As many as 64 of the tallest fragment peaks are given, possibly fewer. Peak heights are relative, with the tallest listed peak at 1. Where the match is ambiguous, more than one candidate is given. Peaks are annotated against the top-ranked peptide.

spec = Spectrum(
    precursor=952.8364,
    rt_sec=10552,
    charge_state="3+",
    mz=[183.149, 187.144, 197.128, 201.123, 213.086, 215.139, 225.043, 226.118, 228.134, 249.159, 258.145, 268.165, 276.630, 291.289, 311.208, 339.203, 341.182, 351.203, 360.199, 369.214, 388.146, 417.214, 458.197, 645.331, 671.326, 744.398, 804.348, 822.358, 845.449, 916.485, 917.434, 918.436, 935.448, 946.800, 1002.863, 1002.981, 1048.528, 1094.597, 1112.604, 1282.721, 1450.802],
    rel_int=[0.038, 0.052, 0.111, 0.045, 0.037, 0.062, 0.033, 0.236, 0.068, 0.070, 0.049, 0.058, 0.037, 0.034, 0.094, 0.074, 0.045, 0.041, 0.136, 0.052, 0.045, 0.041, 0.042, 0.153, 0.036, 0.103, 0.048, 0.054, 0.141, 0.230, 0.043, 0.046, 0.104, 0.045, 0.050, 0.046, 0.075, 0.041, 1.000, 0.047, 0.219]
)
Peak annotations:
  197.128 PV internal
  201.123 b2
  226.118 PAG internal
  228.134 VQ internal
  258.145 b3
  268.165 GIP internal
  339.203 PAGI internal
  360.199 y3
  369.214 PVAT internal
  388.146 SGQD internal
  458.197 y4-NH3
  645.331 y6
  744.398 y7
  845.449 y8
  916.485 y9
  917.434 b9-H2O
  918.436 b9-H2O isotope
  935.448 b9
  1048.528 b10
  1094.597 y11-H2O
  1112.604 y11
  1282.721 y13
  1450.802 y15
Top candidate: LSGQDSLYAIVQMPAGIPVATVGIDNAR - fairly confident, 90%
PTMs: none | Theoretical neutral mass: 2855.4851 Da | Cleavages seen: 12 of 27 | Species: Chlorobaculum tepidum | Neutral mass: 2855.487 Da

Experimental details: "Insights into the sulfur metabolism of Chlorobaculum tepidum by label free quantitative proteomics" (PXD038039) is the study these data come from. Biological source: Chlorobaculum tepidum TLS. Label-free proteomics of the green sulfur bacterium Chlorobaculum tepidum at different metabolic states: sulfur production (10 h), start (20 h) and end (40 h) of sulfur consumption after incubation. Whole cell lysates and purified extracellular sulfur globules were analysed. Conditions of this sample: material: whole cell lysate; time: 40 hours post incubation. For digestion, trypsin was used. MS/MS fragmentation: HCD.